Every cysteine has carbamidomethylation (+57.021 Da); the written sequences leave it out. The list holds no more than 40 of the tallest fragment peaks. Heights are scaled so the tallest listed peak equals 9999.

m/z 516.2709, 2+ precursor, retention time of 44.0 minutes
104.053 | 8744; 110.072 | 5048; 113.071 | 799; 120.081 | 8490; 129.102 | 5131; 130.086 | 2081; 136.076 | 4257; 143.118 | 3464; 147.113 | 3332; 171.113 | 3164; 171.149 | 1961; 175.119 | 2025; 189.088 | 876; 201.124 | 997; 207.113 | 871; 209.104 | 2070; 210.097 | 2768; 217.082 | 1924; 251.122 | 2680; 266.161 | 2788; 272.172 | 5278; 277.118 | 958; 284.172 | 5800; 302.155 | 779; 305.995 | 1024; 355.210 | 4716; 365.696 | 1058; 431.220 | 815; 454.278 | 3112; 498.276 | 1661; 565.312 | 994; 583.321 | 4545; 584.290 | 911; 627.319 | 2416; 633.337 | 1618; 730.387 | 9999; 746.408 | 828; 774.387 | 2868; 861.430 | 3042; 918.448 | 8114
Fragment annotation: 147.11 y1 +K, 284.17 y2 +H, 355.21 y3 +A, 454.28 y4 +V, 583.32 y5 +E, 730.39 y6 +F, 365.70 y6(2+), 861.43 y7 +M, 431.22 y7(2+), 918.45 y8 +G, 171.11 b2 +LG, 302.16 b3 +M, 129.10 y1-18, 130.09 y1-17, 266.16 y2-18, 565.31 y5-18, 143.12 a2, 209.10 internal-AH, 277.12 internal-FE, 104.05 imm. M, 110.07 imm. H, 120.08 imm. F
Leading candidate: LGMFEVAHK (prob. 0.99)
PTMs: none
Chemical formula: C47H74N12O12S
Monoisotopic mass: 1030.5270 Da
Matched intensity: 71%
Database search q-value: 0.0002
Source protein: Sigma-54 interacting protein (CD630_32330, Q17ZX8)
Protein's organism: Clostridioides difficile

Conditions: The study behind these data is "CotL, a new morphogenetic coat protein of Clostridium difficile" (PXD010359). Sample organism: Clostridioides difficile 630. For digestion, trypsin was used. Instrument and fragmentation method: Q Exactive HF, HCD.